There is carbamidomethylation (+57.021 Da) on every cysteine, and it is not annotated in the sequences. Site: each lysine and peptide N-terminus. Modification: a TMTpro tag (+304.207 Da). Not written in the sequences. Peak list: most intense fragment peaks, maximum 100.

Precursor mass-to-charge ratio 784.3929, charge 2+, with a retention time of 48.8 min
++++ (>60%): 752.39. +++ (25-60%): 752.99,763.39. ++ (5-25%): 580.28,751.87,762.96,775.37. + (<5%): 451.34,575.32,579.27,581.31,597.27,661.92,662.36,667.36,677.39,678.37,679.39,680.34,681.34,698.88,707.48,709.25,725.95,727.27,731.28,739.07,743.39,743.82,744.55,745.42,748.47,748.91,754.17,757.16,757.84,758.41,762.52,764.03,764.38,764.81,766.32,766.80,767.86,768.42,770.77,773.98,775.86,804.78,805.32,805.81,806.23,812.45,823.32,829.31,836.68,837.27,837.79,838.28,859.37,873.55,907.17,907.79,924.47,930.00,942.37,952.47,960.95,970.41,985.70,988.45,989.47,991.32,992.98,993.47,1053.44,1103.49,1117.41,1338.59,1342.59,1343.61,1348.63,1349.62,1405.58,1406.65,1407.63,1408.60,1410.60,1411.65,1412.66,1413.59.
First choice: CDENFM[Oxidation]K (prob. 90%)
Elemental formula: C54[13C]14H108N12[15N]4O21S2 | Mass error: +2.9 ppm | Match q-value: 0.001 | Order not shown by the fragments: C1-D2, N4-F5
Annotation: {"451.34": "y1", "709.25": "b3", "775.37": "precursor-H2O^2", "859.37": "y4", "970.41": "b5", "988.45": "y5", "989.47": "y5+i"}

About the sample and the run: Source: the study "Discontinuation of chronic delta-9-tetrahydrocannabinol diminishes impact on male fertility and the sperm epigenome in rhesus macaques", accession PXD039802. Sample organism: Macaca mulatta. Conditions of this sample: run type: fraction series; material: seminal fluid; mixed conditions: pre-THC, moderate THC, heavy THC and post-discontinuation samples plus pooled reference. The proteins underwent trypsin digestion. MS instrument: Orbitrap Fusion. Fragment tolerance: 0.5 m/z.